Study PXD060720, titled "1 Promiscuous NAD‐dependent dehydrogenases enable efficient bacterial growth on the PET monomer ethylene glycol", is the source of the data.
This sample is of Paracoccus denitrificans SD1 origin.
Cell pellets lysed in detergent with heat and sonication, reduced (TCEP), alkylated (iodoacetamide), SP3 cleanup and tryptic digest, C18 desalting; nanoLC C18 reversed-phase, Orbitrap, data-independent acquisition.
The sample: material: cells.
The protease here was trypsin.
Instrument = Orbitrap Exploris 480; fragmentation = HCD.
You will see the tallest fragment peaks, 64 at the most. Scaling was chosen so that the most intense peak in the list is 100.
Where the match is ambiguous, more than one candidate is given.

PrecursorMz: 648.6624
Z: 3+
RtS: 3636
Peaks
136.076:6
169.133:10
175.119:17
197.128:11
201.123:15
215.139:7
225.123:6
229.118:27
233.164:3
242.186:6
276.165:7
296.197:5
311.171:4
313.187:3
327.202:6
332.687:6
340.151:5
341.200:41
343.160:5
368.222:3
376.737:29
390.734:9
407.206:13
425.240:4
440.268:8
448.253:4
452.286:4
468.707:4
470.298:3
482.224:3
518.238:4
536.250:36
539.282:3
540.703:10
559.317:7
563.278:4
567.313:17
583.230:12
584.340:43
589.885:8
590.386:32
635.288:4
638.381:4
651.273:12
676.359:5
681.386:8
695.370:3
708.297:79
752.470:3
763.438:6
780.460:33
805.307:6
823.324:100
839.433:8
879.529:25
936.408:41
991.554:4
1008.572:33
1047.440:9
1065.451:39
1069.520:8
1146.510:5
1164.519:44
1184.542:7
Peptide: IKVENPVVELDGDEMTR 0.99
Modified residues: none
Elemental formula: C82H138N22O30S
Monoisotopic mass: 1942.9670 Da
Mass error: -0.8 ppm
Matched intensity: 80%
Taxon: Paracoccus denitrificans
Measured neutral mass: 1942.965 Da
Order not shown by the fragments: I1-K2, V3-E4
Annotation:
823.324  y7
708.297  y6
1164.519  y10
584.340  b5
936.408  y8
341.200  b6^2
1065.451  y9
536.250  y4
1008.572  b9
780.460  b7
229.118  int VE
879.529  b8
567.313  b5-NH3
175.119  y1
201.123  int VE-CO
407.206  y3
651.273  y5
197.128  int PV
169.133  int PV-CO
390.734  b7^2
1047.440  y9-H2O
681.386  b6
440.268  b8^2
276.165  y2
805.307  y7-H2O
242.186  b2
763.438  b7-NH3
332.687  b6-NH3^2
343.160  int VEN
296.197  int PVV
1146.510  y10-H2O
991.554  b9-NH3
518.238  y4-H2O
425.240  int PVVE
468.707  y8^2
452.286  b4-H2O
311.171  int NPV
470.298  b4
752.470  a7